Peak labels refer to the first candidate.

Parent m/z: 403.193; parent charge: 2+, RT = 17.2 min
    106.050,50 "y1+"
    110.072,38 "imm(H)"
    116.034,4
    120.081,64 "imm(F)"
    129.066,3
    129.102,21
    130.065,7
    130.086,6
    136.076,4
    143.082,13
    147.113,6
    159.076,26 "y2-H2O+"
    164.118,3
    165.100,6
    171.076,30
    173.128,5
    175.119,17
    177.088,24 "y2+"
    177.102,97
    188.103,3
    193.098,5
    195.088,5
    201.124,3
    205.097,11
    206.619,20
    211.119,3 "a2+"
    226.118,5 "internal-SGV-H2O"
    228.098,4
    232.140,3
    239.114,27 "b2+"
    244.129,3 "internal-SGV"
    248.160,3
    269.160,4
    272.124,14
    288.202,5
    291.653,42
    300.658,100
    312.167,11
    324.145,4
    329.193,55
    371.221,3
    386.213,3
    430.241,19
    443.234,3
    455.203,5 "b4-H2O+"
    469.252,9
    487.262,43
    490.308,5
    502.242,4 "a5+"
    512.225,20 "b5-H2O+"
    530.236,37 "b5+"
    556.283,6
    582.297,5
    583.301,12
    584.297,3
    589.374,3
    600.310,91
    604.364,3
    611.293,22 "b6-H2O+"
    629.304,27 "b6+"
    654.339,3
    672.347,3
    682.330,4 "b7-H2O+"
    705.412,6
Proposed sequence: HTFSGVAS (prob. 0.95)
PTMs: none
Intensity explained: 33%
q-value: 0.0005
Protein match: Alpha-2-HS-glycoprotein (AHSG, P12763)
Protein positions: 313-320
Organism: Bos taurus
Order not fixed by the main ion series: H1-T2, F3-G5

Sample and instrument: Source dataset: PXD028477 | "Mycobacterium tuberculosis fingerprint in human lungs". Species listed for the study: Homo sapiens and Mycobacterium tuberculosis H37Rv. Sample details: material: exhaled breath condensate; extract: total protein, trypsin digest. The proteins had been digested by trypsin. For these measurements the instrument was Q Exactive HF-X.